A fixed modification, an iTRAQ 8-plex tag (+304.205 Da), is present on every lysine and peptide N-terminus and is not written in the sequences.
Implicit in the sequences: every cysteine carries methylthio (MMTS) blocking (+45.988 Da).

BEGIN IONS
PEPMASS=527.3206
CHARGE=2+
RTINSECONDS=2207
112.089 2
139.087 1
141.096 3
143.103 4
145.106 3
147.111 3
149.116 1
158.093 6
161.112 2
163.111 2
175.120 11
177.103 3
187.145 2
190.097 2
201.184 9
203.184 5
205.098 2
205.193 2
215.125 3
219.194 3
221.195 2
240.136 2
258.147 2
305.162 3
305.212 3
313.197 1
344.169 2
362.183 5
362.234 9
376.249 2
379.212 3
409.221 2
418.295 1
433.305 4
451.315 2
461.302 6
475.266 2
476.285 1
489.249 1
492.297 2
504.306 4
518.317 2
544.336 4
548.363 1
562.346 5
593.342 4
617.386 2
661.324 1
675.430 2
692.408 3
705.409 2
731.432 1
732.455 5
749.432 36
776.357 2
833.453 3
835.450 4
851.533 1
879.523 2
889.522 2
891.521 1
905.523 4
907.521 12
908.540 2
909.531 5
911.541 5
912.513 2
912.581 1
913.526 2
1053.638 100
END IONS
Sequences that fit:
- GVTLGFR (high, 99%)
Theoretical neutral mass: 1052.6285 Da
Mass error: -1.8 ppm
Share of listed intensity explained: 53%
Cleavages seen: 6 of 6
Taxon: Homo sapiens
Neutral mass: 1052.627 Da
Peak labels: 158.093 = y_1-17; 175.120 = y_1; 305.162 = y_2-17; 305.212 = cleaved tag; 362.183 = y_3-17; 362.234 = b_1; 379.212 = y_3; 433.305 = a_2; 461.302 = b_2; 475.266 = y_4-17; 492.297 = y_4; 518.317 = precursor-18^2+; 544.336 = b_3-18; 562.346 = b_3; 593.342 = y_5; 675.430 = b_4; 692.408 = y_6; 732.455 = b_5; 851.533 = a_6; 879.523 = b_6; 1053.638 = precursor

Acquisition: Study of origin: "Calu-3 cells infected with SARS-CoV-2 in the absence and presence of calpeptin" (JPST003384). The sample was sourced from Homo sapiens. Conditions of this sample: strain: Calu-3; material: cells. The digestion used trypsin. Source instrument: TripleTOF 5600.